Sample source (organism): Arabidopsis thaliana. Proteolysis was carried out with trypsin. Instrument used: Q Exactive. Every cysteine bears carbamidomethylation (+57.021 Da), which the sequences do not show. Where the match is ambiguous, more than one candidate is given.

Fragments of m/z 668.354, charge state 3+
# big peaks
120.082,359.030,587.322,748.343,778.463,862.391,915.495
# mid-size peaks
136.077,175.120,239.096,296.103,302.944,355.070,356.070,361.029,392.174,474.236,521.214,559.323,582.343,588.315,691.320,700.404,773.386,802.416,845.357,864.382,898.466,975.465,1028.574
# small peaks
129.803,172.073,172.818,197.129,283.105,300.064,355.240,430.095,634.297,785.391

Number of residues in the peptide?
Number of residues: 19.

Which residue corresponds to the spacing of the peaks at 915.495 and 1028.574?
The two peaks differ by 113.079; this matches leucine or isoleucine (L/I), residue mass 113.084.

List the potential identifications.
  LPGYGVITNIINGGLECGR (prob. 99%)

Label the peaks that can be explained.
mz,ion
175.120,y(1)
392.174,y(3)
521.214,y(4)
634.297,y(5)
691.320,y(6)
748.343,y(7)
862.391,y(8)
975.465,y(9)
587.322,b(6)
700.404,b(7)
915.495,b(9)
1028.574,b(10)
845.357,y(8)-NH3
898.466,b(9)-NH3
559.323,a(6)
172.073,int(NG)
474.236,int(PGYGV)
136.077,immonium Y

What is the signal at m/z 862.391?
The peak at m/z 862.391 comes from y(8), that is, the last 8 residues (NGGLECGR), charge 1+.

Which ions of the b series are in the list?
b6, b7, b9 and b10.

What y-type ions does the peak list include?
y1, y3, y4, y5, y6, y7, y8 and y9.

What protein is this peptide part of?
Basic endochitinase B (CHI-B, P19171), residues 272 to 290 (not unique: other genes encoding it, 2).